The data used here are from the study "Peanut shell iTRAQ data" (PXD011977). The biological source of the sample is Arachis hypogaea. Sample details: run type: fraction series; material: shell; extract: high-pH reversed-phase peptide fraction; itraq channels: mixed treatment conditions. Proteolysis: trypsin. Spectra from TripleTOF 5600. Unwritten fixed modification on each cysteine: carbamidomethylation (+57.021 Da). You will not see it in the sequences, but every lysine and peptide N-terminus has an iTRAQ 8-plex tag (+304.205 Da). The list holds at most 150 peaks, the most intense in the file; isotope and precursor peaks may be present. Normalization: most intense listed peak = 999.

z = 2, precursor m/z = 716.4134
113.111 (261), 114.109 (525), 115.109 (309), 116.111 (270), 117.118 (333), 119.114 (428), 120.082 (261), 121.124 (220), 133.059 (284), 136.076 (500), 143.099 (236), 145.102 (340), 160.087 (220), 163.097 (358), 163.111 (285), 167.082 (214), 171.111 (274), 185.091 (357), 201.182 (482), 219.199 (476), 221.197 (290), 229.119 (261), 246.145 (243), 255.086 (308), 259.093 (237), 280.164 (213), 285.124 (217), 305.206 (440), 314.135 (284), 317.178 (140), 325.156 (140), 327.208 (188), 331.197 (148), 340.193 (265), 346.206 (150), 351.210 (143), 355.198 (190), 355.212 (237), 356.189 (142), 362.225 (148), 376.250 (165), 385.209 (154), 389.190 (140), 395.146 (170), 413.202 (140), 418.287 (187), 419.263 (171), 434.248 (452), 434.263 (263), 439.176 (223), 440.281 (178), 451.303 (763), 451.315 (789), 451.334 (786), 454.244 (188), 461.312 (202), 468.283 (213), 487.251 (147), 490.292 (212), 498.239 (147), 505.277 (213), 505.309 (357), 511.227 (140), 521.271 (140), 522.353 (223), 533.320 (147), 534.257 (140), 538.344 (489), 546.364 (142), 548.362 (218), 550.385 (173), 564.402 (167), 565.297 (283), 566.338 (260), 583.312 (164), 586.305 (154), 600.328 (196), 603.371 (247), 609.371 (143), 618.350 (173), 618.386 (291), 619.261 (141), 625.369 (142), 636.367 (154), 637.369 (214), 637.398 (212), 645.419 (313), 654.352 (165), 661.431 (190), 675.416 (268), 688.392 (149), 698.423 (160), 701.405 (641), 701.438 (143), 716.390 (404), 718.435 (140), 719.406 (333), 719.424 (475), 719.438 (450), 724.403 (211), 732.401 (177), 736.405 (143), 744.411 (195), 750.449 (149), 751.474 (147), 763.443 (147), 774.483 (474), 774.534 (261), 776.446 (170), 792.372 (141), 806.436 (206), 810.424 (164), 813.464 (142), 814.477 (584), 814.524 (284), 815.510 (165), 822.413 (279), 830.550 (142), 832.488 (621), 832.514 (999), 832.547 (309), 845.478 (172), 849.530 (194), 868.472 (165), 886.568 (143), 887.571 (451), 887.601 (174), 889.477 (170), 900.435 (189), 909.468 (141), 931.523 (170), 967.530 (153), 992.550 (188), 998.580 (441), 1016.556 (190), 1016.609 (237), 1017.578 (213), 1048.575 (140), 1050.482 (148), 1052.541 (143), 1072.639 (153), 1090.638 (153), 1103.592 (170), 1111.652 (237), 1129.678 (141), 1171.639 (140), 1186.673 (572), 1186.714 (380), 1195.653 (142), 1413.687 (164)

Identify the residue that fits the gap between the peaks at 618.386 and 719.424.
Gap: 101.038 | Match: threonine (T) | Residue mass: 101.048

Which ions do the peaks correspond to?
{"133.059": "y1", "246.145": "y2", "600.328": "y6", "814.477": "y8", "998.580": "y10", "434.248": "b1", "618.386": "b3", "719.424": "b4", "832.514": "b5", "1016.609": "b7", "1129.678": "b8", "1186.714": "b9", "229.119": "y2-NH3", "583.312": "y6-NH3", "701.405": "b4-H2O", "1111.652": "b8-H2O", "355.198": "int(PSIG)", "468.283": "int(PSIGI)", "113.111": "reporter", "114.109": "reporter", "115.109": "reporter", "116.111": "reporter", "117.118": "reporter", "119.114": "reporter"}

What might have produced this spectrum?
EALTLPSIGIN
Probability correct: 98%
Could also be: -

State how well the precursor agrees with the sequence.
Against the calculated m/z of 716.4217, the error is -11.5 ppm.

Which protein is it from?
Clathrin heavy chain (Ahy_A07g031850, A0A445C5B9), residues 12 to 22 (not unique: other genes encoding it, 2).

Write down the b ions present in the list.
b1, b3, b4, b5, b7, b8 and b9.

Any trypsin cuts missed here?
No, none.